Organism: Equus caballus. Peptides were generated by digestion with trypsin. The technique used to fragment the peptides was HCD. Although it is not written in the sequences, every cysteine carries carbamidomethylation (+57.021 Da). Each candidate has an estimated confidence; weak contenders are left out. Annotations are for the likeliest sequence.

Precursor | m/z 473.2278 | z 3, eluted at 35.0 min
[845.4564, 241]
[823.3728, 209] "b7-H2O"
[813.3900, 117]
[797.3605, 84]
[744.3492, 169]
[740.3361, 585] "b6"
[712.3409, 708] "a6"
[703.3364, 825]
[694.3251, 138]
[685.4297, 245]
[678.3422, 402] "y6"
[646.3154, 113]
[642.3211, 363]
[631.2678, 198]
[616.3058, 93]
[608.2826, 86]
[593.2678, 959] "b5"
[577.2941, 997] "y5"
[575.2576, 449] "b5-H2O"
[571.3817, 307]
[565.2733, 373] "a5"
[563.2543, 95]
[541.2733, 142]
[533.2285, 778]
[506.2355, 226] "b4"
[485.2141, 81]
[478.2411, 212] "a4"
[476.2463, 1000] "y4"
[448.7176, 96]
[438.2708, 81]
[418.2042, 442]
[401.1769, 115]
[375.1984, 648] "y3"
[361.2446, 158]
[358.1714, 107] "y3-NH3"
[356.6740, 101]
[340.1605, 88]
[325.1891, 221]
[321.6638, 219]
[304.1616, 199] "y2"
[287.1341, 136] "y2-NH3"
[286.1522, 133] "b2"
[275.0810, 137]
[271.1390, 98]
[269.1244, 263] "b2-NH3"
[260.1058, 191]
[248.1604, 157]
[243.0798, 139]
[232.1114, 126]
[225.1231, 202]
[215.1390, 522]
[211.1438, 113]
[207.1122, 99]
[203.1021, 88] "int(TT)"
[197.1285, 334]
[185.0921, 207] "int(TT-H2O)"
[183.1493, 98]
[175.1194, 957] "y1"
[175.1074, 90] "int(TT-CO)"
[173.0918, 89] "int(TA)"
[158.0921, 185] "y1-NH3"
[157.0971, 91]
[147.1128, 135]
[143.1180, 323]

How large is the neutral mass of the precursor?
1416.662 Da, obtained as 3 × (m/z − 1.00728).

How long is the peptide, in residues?
It contains 12 residues.

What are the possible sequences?
1. ERGYSFTTTAER (confidence 99%)